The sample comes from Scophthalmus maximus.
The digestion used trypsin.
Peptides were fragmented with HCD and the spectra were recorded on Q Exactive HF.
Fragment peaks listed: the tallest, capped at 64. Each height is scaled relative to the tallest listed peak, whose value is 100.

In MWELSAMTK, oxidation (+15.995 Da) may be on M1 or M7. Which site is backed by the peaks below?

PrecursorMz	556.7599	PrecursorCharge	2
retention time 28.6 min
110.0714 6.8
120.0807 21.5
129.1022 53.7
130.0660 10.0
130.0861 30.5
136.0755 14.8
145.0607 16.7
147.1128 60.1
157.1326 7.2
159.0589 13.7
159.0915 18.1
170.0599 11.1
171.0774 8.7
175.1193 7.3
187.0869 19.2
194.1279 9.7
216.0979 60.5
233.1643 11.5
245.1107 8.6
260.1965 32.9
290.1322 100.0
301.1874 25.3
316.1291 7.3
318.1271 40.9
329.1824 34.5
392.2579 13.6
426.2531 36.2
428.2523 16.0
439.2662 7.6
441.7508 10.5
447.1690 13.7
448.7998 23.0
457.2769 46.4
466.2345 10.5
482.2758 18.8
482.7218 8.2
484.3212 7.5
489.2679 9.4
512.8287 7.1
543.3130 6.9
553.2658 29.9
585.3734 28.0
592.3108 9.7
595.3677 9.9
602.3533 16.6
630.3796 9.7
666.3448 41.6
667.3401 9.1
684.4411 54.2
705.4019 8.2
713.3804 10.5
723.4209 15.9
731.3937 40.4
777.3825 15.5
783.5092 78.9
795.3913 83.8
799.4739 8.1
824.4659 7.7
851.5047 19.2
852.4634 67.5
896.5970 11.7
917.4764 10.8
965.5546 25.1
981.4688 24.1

b2 at 318.1271, y6 at 666.3448 and y7 at 795.3913 can be explained by M7 but not by M1. The site is M7, and the peptide is written MWELSAM[Oxidation]TK.

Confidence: high, 99%
Assignments:
m/z 147.1128: y1
m/z 466.2345: y4
m/z 553.2658: y5
m/z 666.3448: y6
m/z 795.3913: y7
m/z 981.4688: y8
m/z 318.1271: b2
m/z 447.1690: b3
m/z 129.1022: y1-18
m/z 130.0861: y1-17
m/z 489.2679: y5-64
m/z 602.3533: y6-64
m/z 731.3937: y7-64
m/z 777.3825: y7-18
m/z 917.4764: y8-64
m/z 482.7218: y8-17^2+
m/z 290.1322: a2
m/z 159.0915: W immonium